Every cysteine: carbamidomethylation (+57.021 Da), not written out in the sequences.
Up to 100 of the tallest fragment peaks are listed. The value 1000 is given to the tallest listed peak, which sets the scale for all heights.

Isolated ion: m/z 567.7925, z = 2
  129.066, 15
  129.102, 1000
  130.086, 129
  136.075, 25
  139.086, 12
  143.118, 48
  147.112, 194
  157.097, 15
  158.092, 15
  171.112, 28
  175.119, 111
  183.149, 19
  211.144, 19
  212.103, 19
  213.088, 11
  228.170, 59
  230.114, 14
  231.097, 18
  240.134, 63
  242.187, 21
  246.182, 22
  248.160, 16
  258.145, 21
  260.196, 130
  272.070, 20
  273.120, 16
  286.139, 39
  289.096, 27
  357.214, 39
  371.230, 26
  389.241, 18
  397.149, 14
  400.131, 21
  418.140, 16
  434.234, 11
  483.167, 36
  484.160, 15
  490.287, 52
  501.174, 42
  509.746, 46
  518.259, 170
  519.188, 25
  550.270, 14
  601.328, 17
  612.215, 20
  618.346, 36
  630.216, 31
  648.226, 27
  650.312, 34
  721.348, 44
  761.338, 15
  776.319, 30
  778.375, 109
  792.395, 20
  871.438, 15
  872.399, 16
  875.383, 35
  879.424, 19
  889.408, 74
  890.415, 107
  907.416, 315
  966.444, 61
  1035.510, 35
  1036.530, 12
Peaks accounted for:
y1 +K	147.112
y2 +L	260.196
y3 +E	389.241
y4 +T	490.287
y5 +Q	618.346
y6 +C	778.375
y7 +E	907.416
y8 +K	1035.510
y8(2+)	518.259
b2 +VK	228.170
b3 +E	357.214
b7	875.383
y1-H2O	129.102
y1-NH3	130.086
y2-H2O	242.187
y3-H2O	371.230
y7-H2O	889.408
y8-NH3(2+)	509.746
b2-NH3	211.144
int QT-H2O	212.103
int TE-H2O	213.088
int QT	230.114
int TE	231.097
int KE-H2O	240.134
int KE	258.145
int CQ	289.096
int ECQ	418.140
int ECQT	519.188
Possible identities:
- VKECQTELK [99%]
Modifications: only the fixed ones
Precursor error: -4.1 ppm
Intensity explained: 73%
Cleavages seen: 8 of 8
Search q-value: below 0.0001
From protein: DNA repair protein RAD50 (Rad50, P70388)
Taxon: Mus musculus
Observed mass: 1133.570 Da
Order not fixed by the main ion series: none

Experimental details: In terms of species, the sample is from Mus musculus. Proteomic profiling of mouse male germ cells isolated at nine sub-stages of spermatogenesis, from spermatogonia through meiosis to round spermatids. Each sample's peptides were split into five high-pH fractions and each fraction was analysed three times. Conditions of this sample: material: male germ cells; time: round spermatids; fraction: fraction 1. Proteins were digested with trypsin. The fragmentation method was HCD, and the measurements were made on Q Exactive HF.